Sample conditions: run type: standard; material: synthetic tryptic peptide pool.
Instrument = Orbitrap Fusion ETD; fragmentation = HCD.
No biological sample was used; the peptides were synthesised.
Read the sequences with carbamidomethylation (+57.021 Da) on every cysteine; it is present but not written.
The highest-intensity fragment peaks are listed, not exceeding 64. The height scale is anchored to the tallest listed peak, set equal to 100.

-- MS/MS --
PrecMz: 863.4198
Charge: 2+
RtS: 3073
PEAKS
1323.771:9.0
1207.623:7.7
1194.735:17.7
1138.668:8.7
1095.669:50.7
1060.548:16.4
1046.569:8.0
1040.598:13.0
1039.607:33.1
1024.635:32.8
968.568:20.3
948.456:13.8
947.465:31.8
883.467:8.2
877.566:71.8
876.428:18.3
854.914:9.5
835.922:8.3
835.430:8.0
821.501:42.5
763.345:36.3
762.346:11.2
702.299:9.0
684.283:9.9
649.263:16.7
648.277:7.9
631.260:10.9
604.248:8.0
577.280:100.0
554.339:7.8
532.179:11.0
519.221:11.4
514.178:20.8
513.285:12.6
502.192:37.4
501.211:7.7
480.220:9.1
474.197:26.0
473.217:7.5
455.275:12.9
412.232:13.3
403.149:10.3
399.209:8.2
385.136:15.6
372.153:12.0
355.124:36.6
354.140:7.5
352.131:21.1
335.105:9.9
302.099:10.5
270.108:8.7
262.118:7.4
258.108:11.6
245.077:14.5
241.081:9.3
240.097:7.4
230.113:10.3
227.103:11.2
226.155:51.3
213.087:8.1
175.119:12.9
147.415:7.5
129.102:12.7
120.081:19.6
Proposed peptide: QENFFIALGEPKWM[Oxidation] (confidence 85%) / QENFFIALGEPKW[Oxidation]M (confidence 15%)
Same sequence; the site is what is uncertain.
Modified residues: oxidation on M14; Elemental formula: C81H116N18O22S; Theoretical neutral mass: 1724.8232 Da; Mass error: +1.1 ppm; Explained intensity: 49%; Bond coverage: 9 of 13; Precursor neutral mass: 1724.825 Da; Peptide ends: one end was not made by the enzyme
Ion assignments for the leading candidate: y2 +WM[Oxidation] = 352.131, y4 +PK = 577.280, y6 +GE = 763.345, y7 +L = 876.428, y8 +A = 947.465, y9 +I = 1060.548, y10 +F = 1207.623, b2 +QE = 258.108, b3 +N = 372.153, b4 +F = 519.221, y4-CH4SO = 513.285, y8-CH4SO = 883.467, b2-H2O = 240.097, b2-NH3 = 241.081, b3-H2O = 354.140, b3-NH3 = 355.124, b4-H2O = 501.211, b4-NH3 = 502.192, b5-H2O = 648.277, b5-NH3 = 649.263, b6-NH3 = 762.346, a2 = 230.113, PK internal = 226.155, EP internal = 227.103, NF internal = 262.118, PKW internal = 412.232, immonium F = 120.081, y8 isotope = 948.456